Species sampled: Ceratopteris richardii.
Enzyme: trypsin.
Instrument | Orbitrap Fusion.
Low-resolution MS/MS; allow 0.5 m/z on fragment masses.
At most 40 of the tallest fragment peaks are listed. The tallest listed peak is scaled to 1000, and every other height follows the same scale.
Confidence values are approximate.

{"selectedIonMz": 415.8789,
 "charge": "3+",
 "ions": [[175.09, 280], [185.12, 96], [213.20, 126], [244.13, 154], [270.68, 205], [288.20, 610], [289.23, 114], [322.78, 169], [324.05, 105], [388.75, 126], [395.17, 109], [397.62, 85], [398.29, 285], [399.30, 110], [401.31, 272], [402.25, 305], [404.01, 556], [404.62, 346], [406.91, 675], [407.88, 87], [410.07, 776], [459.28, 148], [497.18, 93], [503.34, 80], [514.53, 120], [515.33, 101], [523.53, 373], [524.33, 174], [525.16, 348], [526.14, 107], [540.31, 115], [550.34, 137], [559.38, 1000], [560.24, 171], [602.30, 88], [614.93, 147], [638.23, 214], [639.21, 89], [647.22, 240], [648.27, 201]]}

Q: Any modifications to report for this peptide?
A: No modifications to list.

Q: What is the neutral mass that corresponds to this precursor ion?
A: 1244.615 Da. Working: subtract the proton mass 1.00728 from the m/z, then multiply by 3.

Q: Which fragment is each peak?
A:
ion	m/z
y1	175.09
y2	288.20
y4	540.31
y7++	459.28
y8++	523.53
y9++	559.38
b7-H2O++ or a4	402.25
precursor-H2O+++	410.07

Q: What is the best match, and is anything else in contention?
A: KAETFEDHLR [99%]

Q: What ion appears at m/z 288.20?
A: m/z 288.20 is assigned as y2, that is, the last 2 residues (LR), charge 1+.

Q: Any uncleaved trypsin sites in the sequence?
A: Total missed: 1 (after K1).

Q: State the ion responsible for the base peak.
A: The peak at m/z 559.38 comes from y9++, that is, the last 9 residues (AETFEDHLR), charge 2+.